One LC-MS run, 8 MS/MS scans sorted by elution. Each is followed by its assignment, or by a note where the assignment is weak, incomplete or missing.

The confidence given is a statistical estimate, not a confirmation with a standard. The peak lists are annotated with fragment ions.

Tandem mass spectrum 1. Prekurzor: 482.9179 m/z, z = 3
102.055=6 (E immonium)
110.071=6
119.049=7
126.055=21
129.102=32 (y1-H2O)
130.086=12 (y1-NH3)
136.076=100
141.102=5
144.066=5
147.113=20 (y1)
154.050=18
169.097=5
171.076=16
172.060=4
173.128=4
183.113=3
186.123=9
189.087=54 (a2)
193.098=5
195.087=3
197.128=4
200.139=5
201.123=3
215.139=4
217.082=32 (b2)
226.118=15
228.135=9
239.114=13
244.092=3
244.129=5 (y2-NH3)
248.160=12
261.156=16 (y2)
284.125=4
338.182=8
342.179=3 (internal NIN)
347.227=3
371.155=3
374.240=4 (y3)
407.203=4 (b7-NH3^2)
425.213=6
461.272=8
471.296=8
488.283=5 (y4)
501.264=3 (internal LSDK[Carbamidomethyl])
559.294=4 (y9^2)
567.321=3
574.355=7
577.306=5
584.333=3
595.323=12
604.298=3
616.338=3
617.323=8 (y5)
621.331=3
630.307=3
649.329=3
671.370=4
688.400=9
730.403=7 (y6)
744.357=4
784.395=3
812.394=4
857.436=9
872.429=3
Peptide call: SELSDK[Carbamidomethyl]LENINK (prob. 0.40) / SELSD[Carbamidomethyl]KLENINK (prob. 0.30)
The fragments leave the site open.

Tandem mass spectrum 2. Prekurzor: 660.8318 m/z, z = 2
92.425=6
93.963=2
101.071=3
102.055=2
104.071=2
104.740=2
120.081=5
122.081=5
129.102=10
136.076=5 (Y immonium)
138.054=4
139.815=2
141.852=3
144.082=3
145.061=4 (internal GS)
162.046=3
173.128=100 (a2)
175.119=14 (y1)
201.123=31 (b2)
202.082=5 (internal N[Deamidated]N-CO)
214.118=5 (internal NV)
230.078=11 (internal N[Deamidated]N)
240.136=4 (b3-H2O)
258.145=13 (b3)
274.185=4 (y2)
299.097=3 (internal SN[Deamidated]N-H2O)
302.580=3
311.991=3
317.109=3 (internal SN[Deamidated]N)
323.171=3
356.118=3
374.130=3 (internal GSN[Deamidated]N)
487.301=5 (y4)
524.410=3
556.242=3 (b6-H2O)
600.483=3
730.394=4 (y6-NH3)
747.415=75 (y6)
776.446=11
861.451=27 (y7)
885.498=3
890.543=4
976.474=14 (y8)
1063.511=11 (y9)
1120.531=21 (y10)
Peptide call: SLGSN[Deamidated]NPYNVVR (prob. 0.98)
Modified residues: deamidation on N5
Species: Helicobacter pylori

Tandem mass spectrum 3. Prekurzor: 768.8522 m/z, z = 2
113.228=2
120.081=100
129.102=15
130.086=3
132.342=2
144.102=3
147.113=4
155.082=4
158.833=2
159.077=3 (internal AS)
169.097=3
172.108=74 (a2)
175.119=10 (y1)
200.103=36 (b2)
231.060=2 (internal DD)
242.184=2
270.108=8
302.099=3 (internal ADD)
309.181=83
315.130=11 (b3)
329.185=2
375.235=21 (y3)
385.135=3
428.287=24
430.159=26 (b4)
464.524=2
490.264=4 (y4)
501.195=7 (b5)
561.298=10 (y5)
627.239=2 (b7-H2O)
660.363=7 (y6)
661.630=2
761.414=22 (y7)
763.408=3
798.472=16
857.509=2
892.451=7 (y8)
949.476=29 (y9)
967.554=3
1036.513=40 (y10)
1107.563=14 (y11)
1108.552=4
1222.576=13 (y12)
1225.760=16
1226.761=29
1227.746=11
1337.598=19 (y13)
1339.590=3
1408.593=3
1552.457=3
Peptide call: [Carbamidomethyl]-AADDASGMTVADSLR (prob. 0.70)

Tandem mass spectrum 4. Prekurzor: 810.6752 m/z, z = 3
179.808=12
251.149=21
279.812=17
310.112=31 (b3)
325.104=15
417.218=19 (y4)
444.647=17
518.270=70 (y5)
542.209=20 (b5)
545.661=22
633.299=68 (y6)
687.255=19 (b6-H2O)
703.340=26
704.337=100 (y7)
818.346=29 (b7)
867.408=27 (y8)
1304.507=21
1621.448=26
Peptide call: GHDMTYIC[Carbamidomethyl]LDNENYAN[Deamidated]TGGQR (prob. 0.90)
Modified residues: carbamidomethylation on C8 and deamidation on N16

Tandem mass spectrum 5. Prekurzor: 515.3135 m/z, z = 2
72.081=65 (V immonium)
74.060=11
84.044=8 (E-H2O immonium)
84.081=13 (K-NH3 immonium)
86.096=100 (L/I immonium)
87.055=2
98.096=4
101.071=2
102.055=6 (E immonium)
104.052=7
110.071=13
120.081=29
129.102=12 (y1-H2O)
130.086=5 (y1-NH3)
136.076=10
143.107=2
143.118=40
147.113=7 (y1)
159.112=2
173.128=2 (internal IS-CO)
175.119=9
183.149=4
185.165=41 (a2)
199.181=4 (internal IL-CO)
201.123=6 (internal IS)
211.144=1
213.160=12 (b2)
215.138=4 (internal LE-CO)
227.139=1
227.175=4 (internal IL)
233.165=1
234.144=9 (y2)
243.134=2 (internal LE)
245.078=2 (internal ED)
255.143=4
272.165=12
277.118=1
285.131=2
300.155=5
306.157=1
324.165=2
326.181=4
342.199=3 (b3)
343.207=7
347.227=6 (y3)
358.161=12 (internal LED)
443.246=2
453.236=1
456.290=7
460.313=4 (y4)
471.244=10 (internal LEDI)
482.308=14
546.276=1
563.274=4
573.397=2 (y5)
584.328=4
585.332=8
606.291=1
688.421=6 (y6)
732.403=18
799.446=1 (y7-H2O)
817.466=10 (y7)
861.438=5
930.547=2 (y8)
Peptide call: VLEDILISK (prob. 0.99)
Modified residues: none

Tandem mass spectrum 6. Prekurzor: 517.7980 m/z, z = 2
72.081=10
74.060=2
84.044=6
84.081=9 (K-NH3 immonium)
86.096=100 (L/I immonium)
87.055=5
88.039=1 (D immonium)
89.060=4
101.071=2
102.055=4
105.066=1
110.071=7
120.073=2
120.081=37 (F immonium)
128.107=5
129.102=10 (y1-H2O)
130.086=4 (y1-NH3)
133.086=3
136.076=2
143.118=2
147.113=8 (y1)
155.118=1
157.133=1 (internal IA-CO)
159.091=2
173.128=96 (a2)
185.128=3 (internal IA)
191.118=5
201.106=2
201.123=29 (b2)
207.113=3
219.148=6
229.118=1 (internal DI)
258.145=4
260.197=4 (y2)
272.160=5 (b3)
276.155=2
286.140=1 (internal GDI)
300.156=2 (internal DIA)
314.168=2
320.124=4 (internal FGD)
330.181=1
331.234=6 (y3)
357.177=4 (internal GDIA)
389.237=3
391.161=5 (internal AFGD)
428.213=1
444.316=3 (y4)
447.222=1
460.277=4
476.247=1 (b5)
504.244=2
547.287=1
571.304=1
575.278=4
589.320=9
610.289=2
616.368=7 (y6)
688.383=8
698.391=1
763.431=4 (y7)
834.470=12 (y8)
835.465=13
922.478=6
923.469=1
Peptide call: SIAFGDIAIK (prob. 0.99)
Modified residues: none
Species: Helicobacter pylori

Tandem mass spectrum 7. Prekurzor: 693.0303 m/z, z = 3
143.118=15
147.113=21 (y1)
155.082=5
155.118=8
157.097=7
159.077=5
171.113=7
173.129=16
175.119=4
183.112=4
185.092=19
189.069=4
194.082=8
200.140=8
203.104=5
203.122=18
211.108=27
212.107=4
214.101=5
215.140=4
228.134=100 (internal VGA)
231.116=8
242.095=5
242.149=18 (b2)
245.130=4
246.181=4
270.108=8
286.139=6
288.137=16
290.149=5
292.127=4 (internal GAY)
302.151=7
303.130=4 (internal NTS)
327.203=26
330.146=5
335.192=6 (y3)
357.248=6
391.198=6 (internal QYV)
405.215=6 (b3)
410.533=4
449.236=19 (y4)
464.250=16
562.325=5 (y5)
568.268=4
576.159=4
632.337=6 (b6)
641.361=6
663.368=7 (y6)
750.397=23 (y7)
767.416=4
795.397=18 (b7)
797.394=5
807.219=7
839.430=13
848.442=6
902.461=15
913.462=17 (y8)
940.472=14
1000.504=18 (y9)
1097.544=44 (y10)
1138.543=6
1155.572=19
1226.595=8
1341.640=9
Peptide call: LQYVGAYLAPSYSTINTSK with an M+1 precursor (prob. 0.99)
Modified residues: none

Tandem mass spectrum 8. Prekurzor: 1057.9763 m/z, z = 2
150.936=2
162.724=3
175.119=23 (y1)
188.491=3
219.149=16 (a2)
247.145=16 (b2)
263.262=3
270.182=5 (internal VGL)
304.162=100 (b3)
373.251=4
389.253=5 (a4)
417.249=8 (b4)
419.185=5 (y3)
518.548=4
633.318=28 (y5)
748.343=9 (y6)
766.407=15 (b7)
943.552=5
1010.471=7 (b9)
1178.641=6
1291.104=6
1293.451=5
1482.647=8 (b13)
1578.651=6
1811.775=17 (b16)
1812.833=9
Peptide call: FVGLVIDEDNQDDLTDER + a sodium ion in place of a proton (+21.982 Da) (site open) (prob. 0.90)
Species: Helicobacter pylori

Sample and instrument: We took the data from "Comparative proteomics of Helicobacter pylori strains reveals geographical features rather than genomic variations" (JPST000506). Sample conditions: organism: Helicobacter pylori. Protease for the digest: trypsin.